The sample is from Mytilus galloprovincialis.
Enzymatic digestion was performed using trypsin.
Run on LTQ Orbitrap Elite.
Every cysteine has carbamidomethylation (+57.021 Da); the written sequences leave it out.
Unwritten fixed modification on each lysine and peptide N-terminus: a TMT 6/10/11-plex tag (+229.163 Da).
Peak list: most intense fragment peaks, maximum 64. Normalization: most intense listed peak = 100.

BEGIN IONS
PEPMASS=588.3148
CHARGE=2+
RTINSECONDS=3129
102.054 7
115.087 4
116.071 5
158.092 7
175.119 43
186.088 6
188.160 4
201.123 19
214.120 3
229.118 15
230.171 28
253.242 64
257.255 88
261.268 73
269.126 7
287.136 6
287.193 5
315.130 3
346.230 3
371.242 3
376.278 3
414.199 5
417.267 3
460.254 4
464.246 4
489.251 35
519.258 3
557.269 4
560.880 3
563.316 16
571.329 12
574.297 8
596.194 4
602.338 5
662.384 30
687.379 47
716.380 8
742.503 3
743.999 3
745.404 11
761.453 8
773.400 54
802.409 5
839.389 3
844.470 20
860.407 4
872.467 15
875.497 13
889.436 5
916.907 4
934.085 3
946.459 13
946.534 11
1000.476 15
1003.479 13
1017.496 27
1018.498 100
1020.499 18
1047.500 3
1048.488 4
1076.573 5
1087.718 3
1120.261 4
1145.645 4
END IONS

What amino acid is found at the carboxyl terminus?
R, arginine.

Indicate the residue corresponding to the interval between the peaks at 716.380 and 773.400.
The gap equals 57.020 and corresponds to glycine (G), which has a residue mass of 57.021.

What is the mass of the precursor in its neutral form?
Computed: 1174.615 Da. Method: (m/z − 1.00728) × 2.

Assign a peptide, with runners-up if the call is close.
GSDLGGGVER (confident)

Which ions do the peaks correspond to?
* 773.400 = b7
* 687.379 = y7
* 175.119 = y1
* 489.251 = b3
* 230.171 = whole tag
* 844.470 = a8
* 872.467 = b8
* 745.404 = a7
* 574.297 = y6
* 716.380 = b6
* 102.054 = immonium E
* 158.092 = y1-NH3
* 287.136 = y2-NH3
* 889.436 = y9
* 602.338 = b4
* 287.193 = b1
* 802.409 = y8
* 460.254 = y4
* 557.269 = y6-NH3
* 214.120 = internal GGV
* 346.230 = a2

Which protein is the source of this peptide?
Caspase 3 (MGAL_10B058550, A0A8B6H7Q5), residues 176 to 185.

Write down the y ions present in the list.
y1, y4, y6, y7, y8 and y9.

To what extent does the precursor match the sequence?
+0.5 ppm, based on a calculated m/z of 588.3145.